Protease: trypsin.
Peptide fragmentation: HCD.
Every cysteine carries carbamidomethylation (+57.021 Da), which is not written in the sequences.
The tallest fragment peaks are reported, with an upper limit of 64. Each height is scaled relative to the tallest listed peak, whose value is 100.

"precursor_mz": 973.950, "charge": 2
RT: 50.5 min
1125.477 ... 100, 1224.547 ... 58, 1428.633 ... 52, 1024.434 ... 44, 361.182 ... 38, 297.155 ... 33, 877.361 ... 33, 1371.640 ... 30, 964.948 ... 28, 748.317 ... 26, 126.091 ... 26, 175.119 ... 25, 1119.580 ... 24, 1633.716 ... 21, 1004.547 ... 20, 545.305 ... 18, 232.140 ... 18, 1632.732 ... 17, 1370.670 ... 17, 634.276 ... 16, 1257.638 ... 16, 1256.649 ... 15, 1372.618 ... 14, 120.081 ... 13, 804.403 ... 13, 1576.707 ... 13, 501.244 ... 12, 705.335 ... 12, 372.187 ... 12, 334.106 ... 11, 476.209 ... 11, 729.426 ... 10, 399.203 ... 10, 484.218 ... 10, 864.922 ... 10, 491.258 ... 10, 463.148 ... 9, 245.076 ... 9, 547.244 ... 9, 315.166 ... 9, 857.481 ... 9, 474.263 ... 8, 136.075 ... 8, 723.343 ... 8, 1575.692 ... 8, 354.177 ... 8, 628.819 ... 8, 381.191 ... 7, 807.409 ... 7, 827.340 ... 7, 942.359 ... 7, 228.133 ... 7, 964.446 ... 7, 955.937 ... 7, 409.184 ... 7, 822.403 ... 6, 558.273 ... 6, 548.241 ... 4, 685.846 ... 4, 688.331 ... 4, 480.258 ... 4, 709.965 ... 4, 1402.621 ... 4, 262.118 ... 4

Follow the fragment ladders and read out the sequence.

Neutral precursor mass: 1945.885 Da, from m/z 973.950 at charge 2+.

y series | from C-terminus | start H2O + H+ (19.018):
y1 175.119: +156.101 = R
y? 361.182: +186.063 = a gap, perhaps W, or A + D, or E + G
y? 476.209: +115.027 = D
y? 547.244: +71.035 = A
y? 634.276: +87.032 = S
y? 748.317: +114.041 = N
y? 877.361: +129.044 = E
y? 1024.434: +147.073 = F
y? 1125.477: +101.043 = T
y? 1224.547: +99.070 = V
y? 1428.633: +204.086 = a gap, perhaps F + G
y? 1575.692: +147.059 = F
y? 1632.732: +57.040 = G
Subtracting the last y ion from MH+: 314.16 = a gap, perhaps K + W

b ions: N-terminus first, starting mass one proton (1.007):
b? 315.166: +314.159 = a gap, perhaps K + W
b? 372.187: +57.021 = G
b? 723.343: +351.156 = residues left unassigned

Result: [gap 314.159]GF[gap 204.086]VTFENSAD[gap 186.063]R, incomplete where a mass is shown.

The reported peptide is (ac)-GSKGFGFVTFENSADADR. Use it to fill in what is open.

The gap of 314.159 is (ac)-GSK, calculated 314.159.
The gap of 204.086 is GF, calculated 204.090.
The gap of 186.063 is AD, calculated 186.064.
Calculated mass 1945.881 Da; observed 1945.885 Da.

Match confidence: near certain
Peak labels:
| m/z | ion |
|---|---|
| 1125.48 | y10 |
| 1224.55 | y11 |
| 1428.63 | y13 |
| 1024.43 | y9 |
| 361.18 | y3 |
| 297.16 | b3-H2O |
| 877.36 | y8 |
| 964.95 | precursor-H2O++ |
| 748.32 | y7 |
| 175.12 | y1 |
| 1632.73 | y15 |
| 634.28 | y6 |
| 120.08 | Imm-F |
| 804.40 | b8-H2O |
| 1576.71 | y14 isotope |
| 501.24 | b5-H2O |
| 705.34 | b7-H2O |
| 372.19 | b4 |
| 476.21 | y4 |
| 547.24 | y5 |
| 315.17 | b3 |
| 723.34 | b7 |
| 1575.69 | y14 |
| 354.18 | b4-H2O |
| 409.18 | int(GFGF) |
| 262.12 | int(GFG) |